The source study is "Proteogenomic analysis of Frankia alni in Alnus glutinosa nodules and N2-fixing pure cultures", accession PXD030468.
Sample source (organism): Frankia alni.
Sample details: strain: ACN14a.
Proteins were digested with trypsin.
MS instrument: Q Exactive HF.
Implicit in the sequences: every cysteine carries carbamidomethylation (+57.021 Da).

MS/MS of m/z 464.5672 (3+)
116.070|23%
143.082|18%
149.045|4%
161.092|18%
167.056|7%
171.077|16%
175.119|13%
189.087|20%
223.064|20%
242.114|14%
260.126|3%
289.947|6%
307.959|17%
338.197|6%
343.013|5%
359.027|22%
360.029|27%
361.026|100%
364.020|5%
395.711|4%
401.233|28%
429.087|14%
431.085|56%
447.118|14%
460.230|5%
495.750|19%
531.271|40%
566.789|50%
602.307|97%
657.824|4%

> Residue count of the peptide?
13 residues in total.

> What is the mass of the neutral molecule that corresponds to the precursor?
Mass (neutral) 1390.680 Da, computed as (m/z − 1.00728) × 3.

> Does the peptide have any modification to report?
No, none to report.

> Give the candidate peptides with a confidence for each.
STAAAAEDESKRR
Match confidence: almost certain, 99%

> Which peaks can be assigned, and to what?
143.082 internal AA; 161.092 a2; 171.077 b2-H2O; 175.119 y1; 189.087 b2; 242.114 b3-H2O; 260.126 b3; 338.197 y5^2; 395.711 y6^2; 460.230 y7^2; 495.750 y8^2; 531.271 y9^2; 566.789 y10^2; 602.307 y11^2

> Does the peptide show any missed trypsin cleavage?
The missed-cleavage count is 2, with no cut after K11 and R12.

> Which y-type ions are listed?
y1, y5, y6, y7, y8, y9, y10 and y11.

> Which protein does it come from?
Cellulose-binding protein (FRAAL5914, Q0RDD0), residues 156 to 168.